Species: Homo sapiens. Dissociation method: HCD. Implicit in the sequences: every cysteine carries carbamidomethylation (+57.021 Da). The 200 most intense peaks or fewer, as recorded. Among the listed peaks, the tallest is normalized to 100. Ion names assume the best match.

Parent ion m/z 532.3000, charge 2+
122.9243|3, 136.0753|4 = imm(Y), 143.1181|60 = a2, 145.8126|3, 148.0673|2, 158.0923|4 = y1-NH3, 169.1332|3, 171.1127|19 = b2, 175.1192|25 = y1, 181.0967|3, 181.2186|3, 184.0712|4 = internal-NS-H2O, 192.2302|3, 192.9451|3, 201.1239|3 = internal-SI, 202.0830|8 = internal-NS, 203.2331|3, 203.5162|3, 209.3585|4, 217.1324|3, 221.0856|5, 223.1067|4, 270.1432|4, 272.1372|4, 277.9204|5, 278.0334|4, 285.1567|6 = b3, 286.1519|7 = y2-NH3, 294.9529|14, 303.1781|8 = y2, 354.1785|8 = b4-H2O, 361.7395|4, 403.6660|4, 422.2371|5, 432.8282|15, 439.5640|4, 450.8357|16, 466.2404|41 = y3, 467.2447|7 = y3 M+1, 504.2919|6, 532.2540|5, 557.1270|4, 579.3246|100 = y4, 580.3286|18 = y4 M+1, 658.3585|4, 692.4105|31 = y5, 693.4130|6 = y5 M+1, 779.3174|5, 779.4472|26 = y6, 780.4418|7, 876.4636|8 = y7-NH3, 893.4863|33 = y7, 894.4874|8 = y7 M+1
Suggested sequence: GINSILYQR [99%]
Elemental formula: C47H78N14O14; Calculated monoisotopic mass: 1062.5822 Da; Protein match: Mitotic spindle assembly checkpoint protein MAD2A (MAD2L1, Q13257); Protein positions: 27-35; Protein's organism: Homo sapiens; Precursor neutral mass: 1062.585 Da; Residues the ladder does not order: G1-I2